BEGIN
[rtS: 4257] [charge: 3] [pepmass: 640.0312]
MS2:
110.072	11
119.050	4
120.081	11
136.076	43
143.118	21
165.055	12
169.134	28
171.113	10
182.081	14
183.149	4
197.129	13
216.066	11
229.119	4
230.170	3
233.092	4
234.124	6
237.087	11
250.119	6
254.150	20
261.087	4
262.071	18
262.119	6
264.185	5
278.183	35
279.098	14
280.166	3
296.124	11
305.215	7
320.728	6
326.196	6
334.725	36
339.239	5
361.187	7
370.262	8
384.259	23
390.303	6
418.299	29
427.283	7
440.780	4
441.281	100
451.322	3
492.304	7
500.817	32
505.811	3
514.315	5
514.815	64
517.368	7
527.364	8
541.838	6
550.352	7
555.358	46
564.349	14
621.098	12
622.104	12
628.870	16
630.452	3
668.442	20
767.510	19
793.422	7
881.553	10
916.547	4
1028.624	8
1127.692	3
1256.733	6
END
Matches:
* (+304.21)-LHLVNFVEPVGLNY: 99%
Precursor mass error: +1.7 ppm | Share of listed intensity explained: 75% | Bonds covered: 10 of 13 | Taxon: Homo sapiens | Observed mass: 1917.072 Da | Residues whose order the peaks leave open: P9-L12
Ions assigned: 110.072: imm H, 120.081: imm F, 136.076: imm Y, 143.118: int(GL-CO), 169.134: int(PV-CO), 171.113: int(GL), 182.081: y1, 197.129: int(PV), 229.119: int(VE), 234.124: int(NF-CO), 254.150: int(PVG), 262.119: int(NF), 278.183: b2²⁺, 279.098: y2-NH3, 296.124: y2, 305.215: whole tag, 334.725: b3²⁺, 361.187: int(VNF), 384.259: b4²⁺, 390.303: a1, 418.299: b1, 441.281: b5²⁺, 505.811: b6-H2O²⁺, 514.815: b6²⁺, 527.364: a2, 555.358: b2, 564.349: b7²⁺, 628.870: b8²⁺, 668.442: b3, 767.510: b4, 881.553: b5, 1028.624: b6, 1127.692: b7, 1256.733: b8

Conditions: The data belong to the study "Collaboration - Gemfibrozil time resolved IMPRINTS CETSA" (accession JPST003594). Sample organism: Homo sapiens. Sample conditions: strain: PC3; fraction: 17. Proteins were subjected to digestion with trypsin. Fragment spectra were generated by HCD and measured on Q Exactive.